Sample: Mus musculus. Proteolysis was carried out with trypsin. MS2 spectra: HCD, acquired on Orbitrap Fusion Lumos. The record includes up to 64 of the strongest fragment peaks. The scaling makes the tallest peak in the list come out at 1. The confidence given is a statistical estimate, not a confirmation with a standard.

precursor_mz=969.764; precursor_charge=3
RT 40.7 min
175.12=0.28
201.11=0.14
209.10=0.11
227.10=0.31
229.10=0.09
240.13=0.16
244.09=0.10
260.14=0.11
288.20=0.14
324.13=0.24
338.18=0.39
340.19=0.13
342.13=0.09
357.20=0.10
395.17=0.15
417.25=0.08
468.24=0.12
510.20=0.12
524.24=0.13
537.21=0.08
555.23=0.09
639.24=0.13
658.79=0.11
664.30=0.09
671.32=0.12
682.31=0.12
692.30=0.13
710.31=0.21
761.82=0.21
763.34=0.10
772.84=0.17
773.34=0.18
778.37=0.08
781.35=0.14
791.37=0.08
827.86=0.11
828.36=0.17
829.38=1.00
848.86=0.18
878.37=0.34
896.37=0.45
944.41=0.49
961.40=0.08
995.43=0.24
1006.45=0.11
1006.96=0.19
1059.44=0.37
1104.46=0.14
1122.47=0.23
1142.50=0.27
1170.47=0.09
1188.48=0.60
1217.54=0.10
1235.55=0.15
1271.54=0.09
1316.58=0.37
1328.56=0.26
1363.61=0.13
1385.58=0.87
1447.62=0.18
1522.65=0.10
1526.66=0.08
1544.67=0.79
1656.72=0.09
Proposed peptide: EKEDAHADPEIQPMKEDDGTFGEYR [firm, 99%]
Chemical formula: C123H183N33O47S
Monoisotopic mass: 2906.2665 Da
Explained intensity: 74%
Cleavages seen: 16 of 24
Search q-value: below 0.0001
Organism: Mus musculus
Neutral mass: 2906.270 Da
Assignments: y7 at 829.38, y13 at 1544.67, y10 at 1188.48, y8 at 944.41, b8 at 896.37, y2 at 338.18, y11 at 1316.58, y9 at 1059.44, b8-H2O at 878.37, int. PE at 227.10, y1 at 175.12, int. DAH at 324.13, b10 at 1122.47, b6 at 710.31, y17²⁺+i at 1006.96, y13²⁺+i at 773.34, y12 at 1447.62, y14-NH3²⁺ at 828.36, y13²⁺ at 772.84, b2-H2O at 240.13, b11 at 1235.55, int. DAHA at 395.17, b7 at 781.35, int. PM-CO at 201.11, b10-H2O at 1104.46, b12 at 1363.61, y4 at 524.24, int. PEI at 340.19, b6-H2O at 692.30, y5 at 671.32, b12²⁺ at 682.31, int. MK at 260.14, y17²⁺ at 1006.45, y11²⁺ at 658.79, int. AH at 209.10, y14-H2O²⁺ at 827.86, b7-H2O at 763.34, b11-H2O at 1217.54, int. PMK at 357.20, int. PM at 229.10, y10-H2O at 1170.47, int. DPE at 342.13, y13-H2O at 1526.66